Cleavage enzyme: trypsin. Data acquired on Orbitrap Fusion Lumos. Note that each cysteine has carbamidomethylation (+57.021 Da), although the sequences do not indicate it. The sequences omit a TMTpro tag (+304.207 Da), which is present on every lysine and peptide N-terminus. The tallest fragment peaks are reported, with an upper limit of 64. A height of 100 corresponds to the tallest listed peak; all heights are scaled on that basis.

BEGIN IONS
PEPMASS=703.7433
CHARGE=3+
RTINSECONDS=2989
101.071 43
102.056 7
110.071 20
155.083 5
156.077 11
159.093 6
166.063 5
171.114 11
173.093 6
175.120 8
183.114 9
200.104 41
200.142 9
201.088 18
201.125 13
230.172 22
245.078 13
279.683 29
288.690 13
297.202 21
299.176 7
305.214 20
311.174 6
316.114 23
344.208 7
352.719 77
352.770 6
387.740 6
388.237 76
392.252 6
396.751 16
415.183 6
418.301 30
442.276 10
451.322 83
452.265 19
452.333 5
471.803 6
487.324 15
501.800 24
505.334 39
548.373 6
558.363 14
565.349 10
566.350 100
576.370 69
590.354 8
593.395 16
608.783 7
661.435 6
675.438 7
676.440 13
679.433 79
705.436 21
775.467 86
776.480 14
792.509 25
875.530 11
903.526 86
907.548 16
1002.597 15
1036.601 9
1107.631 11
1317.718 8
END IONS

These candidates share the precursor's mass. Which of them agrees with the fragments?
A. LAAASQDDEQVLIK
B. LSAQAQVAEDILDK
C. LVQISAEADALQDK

Option B: LSAQAQVAEDILDK. Matched b and y ion counts: 2 for A, 11 for B and 3 for C.

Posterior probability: 0.99
Interpreted peaks: 101.071 -> imm(Q), 102.056 -> imm(E), 171.114 -> int VA, 173.093 -> int AE-CO, 200.104 -> int AQ, 201.088 -> int AE, 245.078 -> int ED, 299.176 -> int AQV, 305.214 -> cleaved tag, 316.114 -> int AED, 415.183 -> int VAED, 418.301 -> b1, 451.322 -> y1, 487.324 -> b2-H2O, 505.334 -> b2, 548.373 -> a3, 558.363 -> b3-H2O, 566.350 -> y2, 576.370 -> b3, 679.433 -> y3, 775.467 -> b5, 875.530 -> a6, 903.526 -> b6, 907.548 -> y5, 1002.597 -> b7, 1107.631 -> y7